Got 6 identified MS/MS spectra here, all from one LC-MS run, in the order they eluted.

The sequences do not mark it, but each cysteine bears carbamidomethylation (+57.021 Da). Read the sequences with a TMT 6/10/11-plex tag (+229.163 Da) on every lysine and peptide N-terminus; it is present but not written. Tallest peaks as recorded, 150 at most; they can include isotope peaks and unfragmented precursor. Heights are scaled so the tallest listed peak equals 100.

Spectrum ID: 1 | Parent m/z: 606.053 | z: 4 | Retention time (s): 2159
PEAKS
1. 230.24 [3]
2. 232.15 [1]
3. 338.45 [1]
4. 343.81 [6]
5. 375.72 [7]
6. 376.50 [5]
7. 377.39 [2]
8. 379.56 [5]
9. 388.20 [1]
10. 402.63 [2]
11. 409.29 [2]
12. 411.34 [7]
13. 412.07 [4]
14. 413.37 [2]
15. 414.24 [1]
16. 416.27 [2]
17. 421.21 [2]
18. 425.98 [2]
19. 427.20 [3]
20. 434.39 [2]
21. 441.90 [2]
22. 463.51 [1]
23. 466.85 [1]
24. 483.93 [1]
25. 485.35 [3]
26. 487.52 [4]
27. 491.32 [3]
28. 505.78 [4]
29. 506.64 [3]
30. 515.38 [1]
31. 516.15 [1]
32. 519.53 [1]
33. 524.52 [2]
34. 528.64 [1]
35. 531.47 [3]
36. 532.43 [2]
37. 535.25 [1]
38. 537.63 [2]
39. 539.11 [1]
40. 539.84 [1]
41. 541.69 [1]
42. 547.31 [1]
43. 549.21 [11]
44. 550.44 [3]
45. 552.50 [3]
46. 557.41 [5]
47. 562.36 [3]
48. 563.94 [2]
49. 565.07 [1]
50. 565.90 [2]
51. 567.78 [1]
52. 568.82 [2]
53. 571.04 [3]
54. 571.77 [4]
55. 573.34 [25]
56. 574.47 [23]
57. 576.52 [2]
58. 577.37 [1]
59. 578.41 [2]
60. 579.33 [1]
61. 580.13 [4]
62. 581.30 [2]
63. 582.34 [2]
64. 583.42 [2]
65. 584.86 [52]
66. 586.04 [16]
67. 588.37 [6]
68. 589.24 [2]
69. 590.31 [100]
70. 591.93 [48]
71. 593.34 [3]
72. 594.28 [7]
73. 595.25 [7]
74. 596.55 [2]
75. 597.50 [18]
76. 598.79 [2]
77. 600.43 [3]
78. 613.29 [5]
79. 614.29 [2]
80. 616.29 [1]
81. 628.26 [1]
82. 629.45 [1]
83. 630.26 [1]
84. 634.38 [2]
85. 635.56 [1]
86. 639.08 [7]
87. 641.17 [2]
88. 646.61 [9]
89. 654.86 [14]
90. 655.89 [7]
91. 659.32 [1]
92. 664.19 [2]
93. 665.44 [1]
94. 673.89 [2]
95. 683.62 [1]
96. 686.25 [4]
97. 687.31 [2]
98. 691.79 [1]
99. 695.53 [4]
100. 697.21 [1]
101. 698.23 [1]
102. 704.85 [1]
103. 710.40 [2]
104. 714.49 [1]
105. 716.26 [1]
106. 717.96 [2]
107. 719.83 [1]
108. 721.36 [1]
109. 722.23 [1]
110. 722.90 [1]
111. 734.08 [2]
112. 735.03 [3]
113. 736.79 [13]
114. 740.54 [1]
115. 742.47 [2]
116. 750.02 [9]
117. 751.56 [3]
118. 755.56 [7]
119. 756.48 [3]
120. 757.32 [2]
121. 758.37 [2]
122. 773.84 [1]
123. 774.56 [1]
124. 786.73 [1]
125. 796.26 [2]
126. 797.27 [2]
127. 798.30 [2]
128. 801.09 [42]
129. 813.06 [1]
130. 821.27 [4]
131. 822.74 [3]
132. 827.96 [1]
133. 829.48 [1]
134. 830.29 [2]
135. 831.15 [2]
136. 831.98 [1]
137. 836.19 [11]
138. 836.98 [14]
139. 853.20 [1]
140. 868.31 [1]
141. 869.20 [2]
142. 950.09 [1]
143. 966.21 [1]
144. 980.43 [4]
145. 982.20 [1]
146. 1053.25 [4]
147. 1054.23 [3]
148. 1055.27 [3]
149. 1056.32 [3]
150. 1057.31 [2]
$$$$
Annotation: y3 at 485.35 | y4 at 613.29 | y6 at 821.27 | y8++ at 557.41 | b7++ at 573.34 | b8++ at 654.86 | b9++ at 736.79 | b10++ at 801.09 | b11++ at 836.19 | b13+++ or b8-NH3++ at 646.61 | b15+++ or y5 at 750.02 | y4 13C at 614.29
First choice: ASVEKGDYYEAHQM(ox)YR, near certain
Explained intensity: 20%; Cleavages seen: 7 of 15; Protein: Golgi to ER traffic protein 4 homolog (GET4, Q7L5D6)

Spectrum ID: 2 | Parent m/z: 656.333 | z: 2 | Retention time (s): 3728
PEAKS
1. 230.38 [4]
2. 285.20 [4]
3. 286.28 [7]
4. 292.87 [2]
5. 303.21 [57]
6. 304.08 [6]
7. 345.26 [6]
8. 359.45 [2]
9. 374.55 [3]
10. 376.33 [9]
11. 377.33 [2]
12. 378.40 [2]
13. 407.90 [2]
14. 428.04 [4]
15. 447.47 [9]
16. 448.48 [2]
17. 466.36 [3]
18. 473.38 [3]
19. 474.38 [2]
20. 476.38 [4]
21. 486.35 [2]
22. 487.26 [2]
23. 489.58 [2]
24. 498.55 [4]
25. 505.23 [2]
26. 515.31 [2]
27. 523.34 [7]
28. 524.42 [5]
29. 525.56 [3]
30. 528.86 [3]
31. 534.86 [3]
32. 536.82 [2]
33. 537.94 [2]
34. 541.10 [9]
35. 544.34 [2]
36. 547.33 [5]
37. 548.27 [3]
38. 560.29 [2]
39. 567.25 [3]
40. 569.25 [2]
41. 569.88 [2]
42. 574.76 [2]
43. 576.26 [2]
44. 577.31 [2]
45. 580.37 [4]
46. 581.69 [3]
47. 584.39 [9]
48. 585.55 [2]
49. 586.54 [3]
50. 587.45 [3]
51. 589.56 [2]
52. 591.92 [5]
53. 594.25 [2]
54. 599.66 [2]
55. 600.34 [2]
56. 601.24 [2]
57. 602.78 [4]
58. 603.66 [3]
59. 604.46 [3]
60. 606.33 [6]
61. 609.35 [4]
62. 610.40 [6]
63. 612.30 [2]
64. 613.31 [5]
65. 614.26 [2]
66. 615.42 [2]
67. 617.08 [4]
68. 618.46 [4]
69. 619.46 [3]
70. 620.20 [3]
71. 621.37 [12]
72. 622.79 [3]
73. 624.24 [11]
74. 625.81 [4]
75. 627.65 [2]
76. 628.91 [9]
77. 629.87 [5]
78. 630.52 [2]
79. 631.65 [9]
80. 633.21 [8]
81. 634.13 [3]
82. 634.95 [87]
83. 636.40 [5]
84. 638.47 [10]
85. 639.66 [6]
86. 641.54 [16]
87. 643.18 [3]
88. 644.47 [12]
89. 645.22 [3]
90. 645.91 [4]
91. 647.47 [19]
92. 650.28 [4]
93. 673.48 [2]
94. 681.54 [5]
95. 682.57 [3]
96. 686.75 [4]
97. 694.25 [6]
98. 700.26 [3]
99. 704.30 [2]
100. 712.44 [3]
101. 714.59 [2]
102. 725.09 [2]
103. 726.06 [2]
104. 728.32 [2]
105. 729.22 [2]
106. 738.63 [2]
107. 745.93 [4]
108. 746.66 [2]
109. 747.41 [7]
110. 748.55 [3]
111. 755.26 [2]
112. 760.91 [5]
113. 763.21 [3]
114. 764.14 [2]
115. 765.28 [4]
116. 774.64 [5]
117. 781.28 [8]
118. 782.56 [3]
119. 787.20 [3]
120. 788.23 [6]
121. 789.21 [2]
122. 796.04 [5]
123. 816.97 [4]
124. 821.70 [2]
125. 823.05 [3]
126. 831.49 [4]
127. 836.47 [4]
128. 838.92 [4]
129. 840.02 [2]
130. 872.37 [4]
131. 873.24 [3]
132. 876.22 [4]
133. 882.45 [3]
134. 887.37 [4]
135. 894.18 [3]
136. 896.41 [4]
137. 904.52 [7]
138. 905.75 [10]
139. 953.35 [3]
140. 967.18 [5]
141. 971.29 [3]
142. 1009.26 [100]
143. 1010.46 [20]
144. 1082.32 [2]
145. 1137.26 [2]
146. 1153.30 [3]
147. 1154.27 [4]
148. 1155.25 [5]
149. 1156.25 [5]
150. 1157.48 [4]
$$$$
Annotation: y2 at 303.21 | y6 at 765.28 | b1 at 345.26 | b3 at 547.33 | b4 at 694.25 | b5 at 781.28 | b7 at 1009.26 | prec-H2O++ at 647.47
First choice: DMAFSIDQR, near certain
Explained intensity: 24%; Cleavages seen: 5 of 8; Protein: Plexin-A2 (PLXNA2, O75051)

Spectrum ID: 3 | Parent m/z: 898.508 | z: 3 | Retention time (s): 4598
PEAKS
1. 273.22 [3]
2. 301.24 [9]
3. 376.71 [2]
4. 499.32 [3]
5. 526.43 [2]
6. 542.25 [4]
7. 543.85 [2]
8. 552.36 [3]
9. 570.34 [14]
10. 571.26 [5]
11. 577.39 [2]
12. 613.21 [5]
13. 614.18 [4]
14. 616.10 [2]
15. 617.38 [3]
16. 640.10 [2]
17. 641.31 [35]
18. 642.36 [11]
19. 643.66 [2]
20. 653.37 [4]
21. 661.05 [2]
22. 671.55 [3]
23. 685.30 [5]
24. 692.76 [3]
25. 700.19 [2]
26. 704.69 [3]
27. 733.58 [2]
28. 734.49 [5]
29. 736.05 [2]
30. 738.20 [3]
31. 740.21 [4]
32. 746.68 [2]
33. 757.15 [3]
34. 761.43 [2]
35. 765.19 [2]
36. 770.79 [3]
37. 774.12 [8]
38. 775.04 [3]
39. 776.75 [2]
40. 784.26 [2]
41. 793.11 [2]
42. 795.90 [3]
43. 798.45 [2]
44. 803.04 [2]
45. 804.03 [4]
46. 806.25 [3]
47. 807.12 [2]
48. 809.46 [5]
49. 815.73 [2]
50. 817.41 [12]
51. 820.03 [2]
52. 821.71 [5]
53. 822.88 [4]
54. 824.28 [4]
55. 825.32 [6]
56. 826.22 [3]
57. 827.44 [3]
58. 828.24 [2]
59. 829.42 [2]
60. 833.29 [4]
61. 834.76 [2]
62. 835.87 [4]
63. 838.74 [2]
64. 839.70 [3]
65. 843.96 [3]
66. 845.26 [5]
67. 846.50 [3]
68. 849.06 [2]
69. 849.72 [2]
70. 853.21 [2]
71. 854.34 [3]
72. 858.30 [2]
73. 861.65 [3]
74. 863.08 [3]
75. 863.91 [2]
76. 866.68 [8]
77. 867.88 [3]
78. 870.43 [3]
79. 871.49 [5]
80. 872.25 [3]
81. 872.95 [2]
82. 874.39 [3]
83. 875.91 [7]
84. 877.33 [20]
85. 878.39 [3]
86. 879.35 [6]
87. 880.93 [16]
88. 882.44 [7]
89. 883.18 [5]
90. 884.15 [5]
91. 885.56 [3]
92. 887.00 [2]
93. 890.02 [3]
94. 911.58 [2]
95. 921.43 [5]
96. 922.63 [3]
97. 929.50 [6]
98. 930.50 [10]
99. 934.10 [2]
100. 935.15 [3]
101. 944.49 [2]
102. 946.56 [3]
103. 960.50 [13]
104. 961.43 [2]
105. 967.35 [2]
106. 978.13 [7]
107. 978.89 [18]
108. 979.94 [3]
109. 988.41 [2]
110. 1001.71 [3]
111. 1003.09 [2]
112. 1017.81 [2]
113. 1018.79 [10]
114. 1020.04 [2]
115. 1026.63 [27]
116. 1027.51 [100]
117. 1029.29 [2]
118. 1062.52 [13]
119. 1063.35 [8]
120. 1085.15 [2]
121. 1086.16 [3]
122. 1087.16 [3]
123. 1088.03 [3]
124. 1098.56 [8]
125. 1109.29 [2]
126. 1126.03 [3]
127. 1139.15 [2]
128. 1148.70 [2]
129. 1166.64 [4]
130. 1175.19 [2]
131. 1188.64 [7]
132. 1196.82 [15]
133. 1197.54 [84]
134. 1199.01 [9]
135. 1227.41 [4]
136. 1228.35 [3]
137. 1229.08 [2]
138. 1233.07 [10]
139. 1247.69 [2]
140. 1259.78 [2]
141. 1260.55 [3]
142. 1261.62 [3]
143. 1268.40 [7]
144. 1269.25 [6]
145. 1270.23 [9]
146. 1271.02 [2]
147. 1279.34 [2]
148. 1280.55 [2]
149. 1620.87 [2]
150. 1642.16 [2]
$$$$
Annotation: y9 at 944.49 | y18++ at 930.50 | y19++ at 978.89 | y20++ at 1027.51 | y21++ at 1062.52 | y24++ at 1197.54 | b1 at 301.24 | b3 at 499.32 | b4 at 570.34 | b5 at 641.31 | b18++ at 960.50 | y10-NH3 at 1026.63 | b16-H2O++ at 866.68 | a1 at 273.22 | b4 13C at 571.26 | b5 13C at 642.36
First choice: APTAAPPPPPPSRPSVAVPPPPPNR, near certain
Explained intensity: 42%; Cleavages seen: 8 of 24; Protein: Actin nucleation-promoting factor WASL (WASL, O00401)

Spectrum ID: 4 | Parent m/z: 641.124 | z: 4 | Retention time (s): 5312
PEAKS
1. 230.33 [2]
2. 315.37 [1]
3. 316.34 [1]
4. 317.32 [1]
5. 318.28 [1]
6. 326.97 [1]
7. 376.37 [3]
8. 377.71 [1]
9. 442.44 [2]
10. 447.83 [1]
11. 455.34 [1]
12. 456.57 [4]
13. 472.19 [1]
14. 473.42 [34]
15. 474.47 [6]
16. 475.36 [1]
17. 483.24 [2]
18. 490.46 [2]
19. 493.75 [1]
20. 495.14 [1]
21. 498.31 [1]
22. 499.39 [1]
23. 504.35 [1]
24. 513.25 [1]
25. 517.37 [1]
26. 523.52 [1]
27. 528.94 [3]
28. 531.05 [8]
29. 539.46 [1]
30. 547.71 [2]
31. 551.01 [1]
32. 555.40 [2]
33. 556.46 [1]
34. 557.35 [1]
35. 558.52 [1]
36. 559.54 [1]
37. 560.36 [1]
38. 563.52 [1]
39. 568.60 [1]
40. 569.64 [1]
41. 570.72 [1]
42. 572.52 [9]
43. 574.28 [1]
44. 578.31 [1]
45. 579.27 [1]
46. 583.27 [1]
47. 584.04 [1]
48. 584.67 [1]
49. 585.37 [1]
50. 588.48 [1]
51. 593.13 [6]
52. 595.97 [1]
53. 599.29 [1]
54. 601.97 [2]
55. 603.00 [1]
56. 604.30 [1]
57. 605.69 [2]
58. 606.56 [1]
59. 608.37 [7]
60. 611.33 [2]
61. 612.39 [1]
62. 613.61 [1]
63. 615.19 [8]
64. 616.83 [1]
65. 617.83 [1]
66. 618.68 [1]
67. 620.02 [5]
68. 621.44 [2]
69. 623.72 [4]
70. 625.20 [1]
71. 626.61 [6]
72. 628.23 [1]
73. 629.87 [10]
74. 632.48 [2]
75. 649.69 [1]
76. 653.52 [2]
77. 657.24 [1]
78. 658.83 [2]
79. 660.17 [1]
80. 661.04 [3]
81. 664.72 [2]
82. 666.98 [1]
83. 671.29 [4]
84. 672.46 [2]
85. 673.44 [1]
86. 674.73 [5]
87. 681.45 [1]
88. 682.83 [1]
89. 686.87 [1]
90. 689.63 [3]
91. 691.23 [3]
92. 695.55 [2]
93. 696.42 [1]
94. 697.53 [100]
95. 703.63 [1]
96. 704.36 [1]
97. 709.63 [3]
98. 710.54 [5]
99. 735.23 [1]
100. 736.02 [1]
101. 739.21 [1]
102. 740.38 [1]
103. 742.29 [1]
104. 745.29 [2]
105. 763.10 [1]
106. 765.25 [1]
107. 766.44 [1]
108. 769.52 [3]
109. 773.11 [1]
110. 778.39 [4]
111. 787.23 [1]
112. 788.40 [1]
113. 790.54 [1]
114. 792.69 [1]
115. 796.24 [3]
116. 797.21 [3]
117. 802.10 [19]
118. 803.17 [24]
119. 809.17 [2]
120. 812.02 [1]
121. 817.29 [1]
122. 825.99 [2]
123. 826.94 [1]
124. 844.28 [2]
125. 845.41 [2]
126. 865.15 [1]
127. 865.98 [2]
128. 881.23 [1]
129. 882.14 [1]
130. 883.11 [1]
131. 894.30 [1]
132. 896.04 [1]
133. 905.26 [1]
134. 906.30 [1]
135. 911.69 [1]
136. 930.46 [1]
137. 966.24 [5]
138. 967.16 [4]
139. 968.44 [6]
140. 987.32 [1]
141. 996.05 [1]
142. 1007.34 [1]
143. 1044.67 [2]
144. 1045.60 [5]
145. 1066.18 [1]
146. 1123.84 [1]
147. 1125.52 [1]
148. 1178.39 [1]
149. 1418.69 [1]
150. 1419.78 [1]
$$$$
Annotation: y1 at 376.37 | y2 at 473.42 | y8++ at 689.63 | y9++ at 769.52 | b3 at 572.52 | b8++ at 593.13 | b9++ at 674.73 | b14+++ at 697.53 | b3-NH3 at 555.40 | y2 13C at 474.47 | b3-NH3 13C at 556.46
First choice: VSRPLELCYAPTKDPK, near certain
Explained intensity: 39%; Cleavages seen: 6 of 15; Protein: E3 ubiquitin-protein ligase RING1 (RING1, Q06587)

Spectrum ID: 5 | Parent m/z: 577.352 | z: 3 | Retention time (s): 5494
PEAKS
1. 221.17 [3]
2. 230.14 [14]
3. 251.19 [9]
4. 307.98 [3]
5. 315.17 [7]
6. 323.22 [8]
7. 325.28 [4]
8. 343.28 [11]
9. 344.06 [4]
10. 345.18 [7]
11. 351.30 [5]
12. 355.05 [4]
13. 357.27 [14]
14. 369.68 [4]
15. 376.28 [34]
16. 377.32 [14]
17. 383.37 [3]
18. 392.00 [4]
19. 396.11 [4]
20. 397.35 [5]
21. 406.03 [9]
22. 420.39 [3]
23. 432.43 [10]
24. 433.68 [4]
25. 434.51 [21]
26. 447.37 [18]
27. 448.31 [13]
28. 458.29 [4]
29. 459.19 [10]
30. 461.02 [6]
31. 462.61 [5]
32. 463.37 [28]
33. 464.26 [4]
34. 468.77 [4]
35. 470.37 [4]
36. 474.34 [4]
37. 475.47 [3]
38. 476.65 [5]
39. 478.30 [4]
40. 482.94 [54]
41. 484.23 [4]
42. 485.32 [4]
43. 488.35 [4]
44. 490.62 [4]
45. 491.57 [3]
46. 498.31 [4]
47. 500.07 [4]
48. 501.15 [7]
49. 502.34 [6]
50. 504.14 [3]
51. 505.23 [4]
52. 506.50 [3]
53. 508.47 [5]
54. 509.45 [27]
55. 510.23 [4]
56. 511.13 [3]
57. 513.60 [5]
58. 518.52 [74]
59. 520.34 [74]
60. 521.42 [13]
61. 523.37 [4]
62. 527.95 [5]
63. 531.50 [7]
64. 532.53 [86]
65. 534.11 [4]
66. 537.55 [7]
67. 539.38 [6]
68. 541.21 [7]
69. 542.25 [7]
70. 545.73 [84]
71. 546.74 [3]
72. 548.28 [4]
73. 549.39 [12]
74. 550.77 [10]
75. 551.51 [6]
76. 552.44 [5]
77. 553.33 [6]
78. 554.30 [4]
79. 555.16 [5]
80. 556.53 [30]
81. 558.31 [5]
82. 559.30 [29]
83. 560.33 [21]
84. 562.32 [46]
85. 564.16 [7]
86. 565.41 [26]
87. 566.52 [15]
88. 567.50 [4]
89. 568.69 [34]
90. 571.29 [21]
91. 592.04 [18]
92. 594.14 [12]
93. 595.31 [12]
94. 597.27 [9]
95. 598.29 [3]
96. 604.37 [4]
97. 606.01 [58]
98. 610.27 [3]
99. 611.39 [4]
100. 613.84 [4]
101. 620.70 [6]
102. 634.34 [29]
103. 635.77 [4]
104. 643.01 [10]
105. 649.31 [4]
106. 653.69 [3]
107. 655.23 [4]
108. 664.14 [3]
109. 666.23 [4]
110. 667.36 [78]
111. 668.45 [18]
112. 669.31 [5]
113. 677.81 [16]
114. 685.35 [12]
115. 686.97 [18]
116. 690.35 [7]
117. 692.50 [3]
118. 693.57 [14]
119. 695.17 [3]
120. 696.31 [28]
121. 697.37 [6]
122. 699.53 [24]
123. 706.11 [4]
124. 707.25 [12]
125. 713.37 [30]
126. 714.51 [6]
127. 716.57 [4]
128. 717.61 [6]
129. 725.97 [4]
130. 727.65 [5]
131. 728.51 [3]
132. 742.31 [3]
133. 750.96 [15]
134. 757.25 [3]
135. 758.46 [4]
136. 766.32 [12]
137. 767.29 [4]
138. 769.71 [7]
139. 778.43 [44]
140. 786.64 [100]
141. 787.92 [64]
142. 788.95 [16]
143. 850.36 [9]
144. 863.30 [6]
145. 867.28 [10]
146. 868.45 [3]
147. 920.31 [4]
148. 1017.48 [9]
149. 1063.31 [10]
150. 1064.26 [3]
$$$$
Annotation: y1 at 376.28 | y2 at 463.37 | y3 at 520.34 | y4 at 667.36 | y5 at 766.32 | y6++ at 432.43 | y8 at 1017.48 | y8++ at 509.45 | y9++ at 559.30 | y11++ at 693.57 | b1 at 345.18 | b2++ at 251.19 | b4 at 713.37 | b4++ at 357.27 | b5++ at 406.03 | b6++ at 434.51 | b7++ at 482.94 | b8++ at 532.53 | b9++ at 606.01 | b10++ at 634.34 | b11++ at 677.81 | y2 13C at 464.26 | y3 13C at 521.42 | y4 13C at 668.45 | b4 13C at 714.51 | y5 13C at 767.29
First choice: DRLVPGPVFGSK, near certain
Explained intensity: 35%; Cleavages seen: 11 of 11; Protein: Vesicular integral-membrane protein VIP36 (LMAN2, Q12907)

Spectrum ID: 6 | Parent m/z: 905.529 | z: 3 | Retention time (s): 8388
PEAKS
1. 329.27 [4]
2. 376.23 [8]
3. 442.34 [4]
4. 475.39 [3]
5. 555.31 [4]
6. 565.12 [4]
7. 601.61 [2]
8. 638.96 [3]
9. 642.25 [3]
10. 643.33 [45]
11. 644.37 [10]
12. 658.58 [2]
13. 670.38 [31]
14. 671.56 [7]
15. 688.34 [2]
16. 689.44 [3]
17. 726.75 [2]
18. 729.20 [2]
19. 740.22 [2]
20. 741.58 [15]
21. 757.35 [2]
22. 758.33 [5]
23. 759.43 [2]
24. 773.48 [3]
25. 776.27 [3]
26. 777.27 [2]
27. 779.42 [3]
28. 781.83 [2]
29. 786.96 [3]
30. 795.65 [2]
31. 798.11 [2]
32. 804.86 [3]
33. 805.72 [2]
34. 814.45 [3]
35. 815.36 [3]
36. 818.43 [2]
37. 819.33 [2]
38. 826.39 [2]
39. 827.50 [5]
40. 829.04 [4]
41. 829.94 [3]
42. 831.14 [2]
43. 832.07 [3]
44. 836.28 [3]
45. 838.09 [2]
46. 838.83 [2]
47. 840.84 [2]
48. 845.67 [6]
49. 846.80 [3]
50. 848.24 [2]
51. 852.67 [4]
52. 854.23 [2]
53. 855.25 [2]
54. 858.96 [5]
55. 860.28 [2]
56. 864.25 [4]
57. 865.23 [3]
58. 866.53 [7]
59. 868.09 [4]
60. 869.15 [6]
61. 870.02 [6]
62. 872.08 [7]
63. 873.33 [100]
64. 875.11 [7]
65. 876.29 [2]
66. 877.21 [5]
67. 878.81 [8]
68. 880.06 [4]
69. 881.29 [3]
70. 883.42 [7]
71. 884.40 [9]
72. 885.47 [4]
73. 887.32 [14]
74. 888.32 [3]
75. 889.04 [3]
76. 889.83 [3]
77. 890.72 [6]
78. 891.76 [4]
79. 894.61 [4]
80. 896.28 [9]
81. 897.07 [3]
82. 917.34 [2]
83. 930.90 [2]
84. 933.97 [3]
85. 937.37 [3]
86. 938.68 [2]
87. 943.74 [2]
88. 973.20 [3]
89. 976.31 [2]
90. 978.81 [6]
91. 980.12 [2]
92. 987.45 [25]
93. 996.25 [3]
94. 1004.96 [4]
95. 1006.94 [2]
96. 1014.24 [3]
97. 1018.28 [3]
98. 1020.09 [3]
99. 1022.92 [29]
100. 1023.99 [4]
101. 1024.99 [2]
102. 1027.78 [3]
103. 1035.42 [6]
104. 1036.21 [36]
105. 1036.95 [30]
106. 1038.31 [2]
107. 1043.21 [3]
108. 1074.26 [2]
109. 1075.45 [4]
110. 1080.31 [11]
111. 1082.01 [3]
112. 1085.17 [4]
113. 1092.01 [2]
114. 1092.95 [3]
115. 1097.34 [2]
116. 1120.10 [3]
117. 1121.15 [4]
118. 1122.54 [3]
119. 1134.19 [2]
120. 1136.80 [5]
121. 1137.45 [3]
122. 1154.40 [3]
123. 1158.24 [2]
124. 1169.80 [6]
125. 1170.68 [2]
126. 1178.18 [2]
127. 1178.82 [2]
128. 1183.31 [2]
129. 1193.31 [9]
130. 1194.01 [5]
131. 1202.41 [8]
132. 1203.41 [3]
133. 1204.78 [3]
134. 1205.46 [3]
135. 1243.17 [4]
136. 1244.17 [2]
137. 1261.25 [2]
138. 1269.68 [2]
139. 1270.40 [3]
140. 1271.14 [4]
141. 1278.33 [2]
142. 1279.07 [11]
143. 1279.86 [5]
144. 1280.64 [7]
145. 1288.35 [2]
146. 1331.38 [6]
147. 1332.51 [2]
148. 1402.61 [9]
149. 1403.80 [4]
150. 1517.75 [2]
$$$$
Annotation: y1 at 376.23 | y2 at 475.39 | y4 at 643.33 | y5 at 758.33 | y15++ at 987.45 | y16++ at 1022.92 | y17++ at 1080.31 | y19++ at 1193.31 | b1 at 329.27 | b2 at 442.34 | b3 at 555.31 | b4 at 670.38 | b5 at 741.58 | b16++ at 1036.21 | y4 13C at 644.37 | b4 13C at 671.56 | y5 13C at 759.43
First choice: VLLDAPCSGTGVISKDPAVK, near certain
Explained intensity: 29%; Cleavages seen: 9 of 19; Protein: 28S rRNA (cytosine(4447)-C(5))-methyltransferase (NOP2, P46087)

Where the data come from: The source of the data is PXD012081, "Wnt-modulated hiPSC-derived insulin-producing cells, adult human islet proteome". Derived from Homo sapiens. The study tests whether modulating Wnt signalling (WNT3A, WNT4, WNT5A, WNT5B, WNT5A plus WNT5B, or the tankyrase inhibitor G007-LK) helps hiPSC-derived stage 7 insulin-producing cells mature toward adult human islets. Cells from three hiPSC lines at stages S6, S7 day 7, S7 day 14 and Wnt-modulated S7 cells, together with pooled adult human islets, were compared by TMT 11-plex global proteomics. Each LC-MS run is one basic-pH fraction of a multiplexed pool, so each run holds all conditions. Sample conditions: run type: fraction series; material: hiPSC-derived pancreatic endocrine cells and adult pancreatic islets (mixed in TMT pool); extract: basic pH reversed-phase peptide fraction. Digestion protease: trypsin. MS instrument: Orbitrap Fusion | fragmentation: CID. Fragments were measured at unit resolution, so match them within 0.5 m/z.